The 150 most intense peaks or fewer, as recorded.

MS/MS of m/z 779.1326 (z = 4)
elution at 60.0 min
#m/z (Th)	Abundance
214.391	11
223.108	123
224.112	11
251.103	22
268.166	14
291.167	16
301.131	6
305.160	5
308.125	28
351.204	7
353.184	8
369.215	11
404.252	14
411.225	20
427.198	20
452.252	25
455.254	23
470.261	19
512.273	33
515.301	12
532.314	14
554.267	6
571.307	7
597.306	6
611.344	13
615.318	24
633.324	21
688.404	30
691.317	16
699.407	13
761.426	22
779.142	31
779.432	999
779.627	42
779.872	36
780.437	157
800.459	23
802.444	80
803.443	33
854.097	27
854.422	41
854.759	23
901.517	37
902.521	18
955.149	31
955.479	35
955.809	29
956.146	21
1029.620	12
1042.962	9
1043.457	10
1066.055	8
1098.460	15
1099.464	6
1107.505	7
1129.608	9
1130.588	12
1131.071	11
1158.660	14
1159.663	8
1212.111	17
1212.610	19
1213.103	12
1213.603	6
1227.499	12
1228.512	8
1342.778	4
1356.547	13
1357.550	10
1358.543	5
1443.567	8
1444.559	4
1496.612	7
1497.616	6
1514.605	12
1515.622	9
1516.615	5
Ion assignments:
291.167,y3
404.252,y4
532.314,y5
688.404,y7
802.444,y8
901.517,y9
1029.620,y10
515.301,y10^2
1158.660,y11
1342.778,y13
800.459,y15^2
1066.055,y20^2
1130.588,y21^2
1212.111,y22^2
854.097,y23^3
955.149,y26^3
251.103,b2
308.125,b3
554.267,b5
691.317,b6
1098.460,b9
1227.499,b10
1356.547,b11
1443.567,b12
1514.605,b13
1042.962,b18^2
571.307,y11-17^2
1496.612,b13-18
223.108,a2
779.142,parent^4
301.131,internal HY
224.112,a2 13C
803.443,y8 13C
902.521,y9 13C
955.479,y26^3 13C
955.809,y26^3 13C2
956.146,y26^3 13C3
1043.457,b18^2 13C
1099.464,b9 13C
1159.663,y11 13C
1212.610,y22^2 13C
1213.103,y22^2 13C2
1213.603,y22^2 13C3
1228.512,b10 13C
1357.550,b11 13C
1358.543,b11 13C2
1444.559,b12 13C
1497.616,b13-18 13C
Suggested sequence: SYGFVHYEDEESAKEAIEKVNGVQLGSK (confident)
PTMs: none; Molecular formula: C137H209N35O48; Calculated mass: 3112.4989 Da; Intensity explained: 36%; Organism: Plasmodium falciparum; Precursor neutral mass: 3112.501 Da

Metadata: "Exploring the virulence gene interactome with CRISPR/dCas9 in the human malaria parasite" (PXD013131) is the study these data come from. Species: Plasmodium falciparum 3D7. Sample conditions: strain: 3D7. The proteins underwent trypsin digestion. The instrument in this experiment was Q Exactive HF-X; ions were fragmented by HCD.